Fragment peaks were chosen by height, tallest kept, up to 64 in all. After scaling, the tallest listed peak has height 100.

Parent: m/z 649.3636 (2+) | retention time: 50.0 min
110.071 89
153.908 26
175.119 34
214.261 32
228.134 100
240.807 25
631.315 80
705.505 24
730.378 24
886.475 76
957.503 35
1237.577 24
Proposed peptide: GAVIAGVVPGQSSR - 0.90
Monoisotopic mass: 1296.7150 Da
Explained intensity: 61%
Cleavages seen: 6 of 13
Precursor neutral mass: 1296.713 Da
Stretches of unproven order: G1-V3, G6-V7, P9-S13
Ion assignments:
110.071 89 n/a
153.908 26 n/a
175.119 34 y(1)+
214.261 32 n/a
228.134 100 b(3)+
240.807 25 n/a
631.315 80 y(6)+
705.505 24 n/a
730.378 24 y(7)+
886.475 76 y(9)+
957.503 35 y(10)+
1237.577 24 n/a

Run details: Derived from Microbacterium sp. LEw-1055. Sample details: strain: Viu22. Enzymatic digestion was performed using trypsin. The instrument used was Q Exactive HF.